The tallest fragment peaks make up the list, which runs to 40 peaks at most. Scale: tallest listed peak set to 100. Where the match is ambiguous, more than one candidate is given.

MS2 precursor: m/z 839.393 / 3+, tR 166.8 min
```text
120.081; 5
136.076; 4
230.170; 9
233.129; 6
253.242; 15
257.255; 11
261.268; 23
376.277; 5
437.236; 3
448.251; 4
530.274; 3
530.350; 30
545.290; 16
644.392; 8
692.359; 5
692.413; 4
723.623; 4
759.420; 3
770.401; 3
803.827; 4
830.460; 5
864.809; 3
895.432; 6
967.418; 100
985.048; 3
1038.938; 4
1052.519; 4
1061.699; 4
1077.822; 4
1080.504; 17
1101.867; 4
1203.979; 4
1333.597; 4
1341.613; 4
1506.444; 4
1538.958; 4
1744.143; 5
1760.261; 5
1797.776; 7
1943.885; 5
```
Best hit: (+229.16)-WEFC(+57.02)DIPYC(+57.02)EGADNPGK(+229.16) - 0.99
PTMs: a TMT 6/10/11-plex tag on the N-terminus, carbamidomethylation on C4, carbamidomethylation on C9 and a TMT 6/10/11-plex tag on K17
Formula: C106[13C]8H164N24[15N]2O34S2
Calculated mass: 2515.1554 Da
Explained intensity: 57%
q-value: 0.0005
Neutral mass: 2515.157 Da
Order taken from the database: W1-E2, C4-D5, P7-G11, P15-G16
Peaks accounted for:
```text
120.081; 5 <Imm-F>
136.076; 4 <Imm-Y>
230.170; 9 <cleaved tag>
233.129; 6 <none>
253.242; 15 <none>
257.255; 11 <none>
261.268; 23 <none>
376.277; 5 <y1>
437.236; 3 <none>
448.251; 4 <none>
530.274; 3 <none>
530.350; 30 <y3>
545.290; 16 <b2>
644.392; 8 <y4>
692.359; 5 <b3>
692.413; 4 <none>
723.623; 4 <none>
759.420; 3 <y5>
770.401; 3 <none>
803.827; 4 <none>
830.460; 5 <y6>
864.809; 3 <none>
895.432; 6 <none>
967.418; 100 <b5>
985.048; 3 <none>
1038.938; 4 <none>
1052.519; 4 <none>
1061.699; 4 <none>
1077.822; 4 <none>
1080.504; 17 <b6>
1101.867; 4 <none>
1203.979; 4 <none>
1333.597; 4 <none>
1341.613; 4 <none>
1506.444; 4 <none>
1538.958; 4 <none>
1744.143; 5 <none>
1760.261; 5 <none>
1797.776; 7 <none>
1943.885; 5 <none>
```

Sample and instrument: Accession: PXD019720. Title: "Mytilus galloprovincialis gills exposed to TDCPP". The sample comes from Mytilus galloprovincialis. Recorded for this sample: run type: fraction series; material: gills; mixed conditions: control, solvent control (acetone) and TDCPP 10 µg/L at 7 and 28 days; extract: high pH reversed-phase peptide fraction; fraction: fraction 4. Cleaved with trypsin. Data were collected on LTQ Orbitrap Elite.